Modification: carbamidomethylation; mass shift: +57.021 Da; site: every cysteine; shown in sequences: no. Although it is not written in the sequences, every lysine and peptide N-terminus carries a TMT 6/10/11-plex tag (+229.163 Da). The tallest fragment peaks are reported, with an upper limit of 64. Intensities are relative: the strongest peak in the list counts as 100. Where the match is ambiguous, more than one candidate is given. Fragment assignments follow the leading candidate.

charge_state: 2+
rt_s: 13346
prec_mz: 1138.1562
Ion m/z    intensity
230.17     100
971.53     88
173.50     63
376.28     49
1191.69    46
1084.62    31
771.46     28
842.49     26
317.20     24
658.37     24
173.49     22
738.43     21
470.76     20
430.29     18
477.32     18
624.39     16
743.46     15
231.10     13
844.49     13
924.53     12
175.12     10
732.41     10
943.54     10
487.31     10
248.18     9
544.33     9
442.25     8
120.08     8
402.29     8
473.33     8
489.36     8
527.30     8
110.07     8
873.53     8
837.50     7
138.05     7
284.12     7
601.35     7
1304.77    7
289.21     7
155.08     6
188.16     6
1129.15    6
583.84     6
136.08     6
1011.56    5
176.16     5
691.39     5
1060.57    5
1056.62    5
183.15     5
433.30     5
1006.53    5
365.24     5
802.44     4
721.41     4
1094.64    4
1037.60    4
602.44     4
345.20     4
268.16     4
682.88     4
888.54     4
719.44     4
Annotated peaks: 376.28 y_1; 477.32 y_2; 624.39 y_3; 738.43 y_4; 837.50 y_5; 924.53 y_6; 1094.64 y_8; 1191.69 y_9; 1304.77 y_10; 317.20 b_1; 430.29 b_2; 487.31 b_3; 544.33 b_4; 601.35 b_5; 658.37 b_6; 771.46 b_7; 842.49 b_8; 971.53 b_9; 1084.62 b_10; 721.41 y_4-NH3; 289.21 a_1; 402.29 a_2; 743.46 a_7; 943.54 a_9; 1056.62 a_10; 1129.15 precursor-H2O++; 155.08 internal PG; 268.16 internal IPG; 120.08 Imm-F; 230.17 tag ion
Best hit: SLGGGGLAEIPGLSVNFTK
ID confidence: 0.99
Competing matches: n/a
Intensity explained: 67%

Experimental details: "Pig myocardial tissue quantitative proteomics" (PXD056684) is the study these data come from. Organism(s): Sus scrofa domesticus. Experimental condition: strain: Large White; material: myocardial tissue. Cleaved with trypsin. Instrument used: Orbitrap Fusion. Fragmentation used: HCD.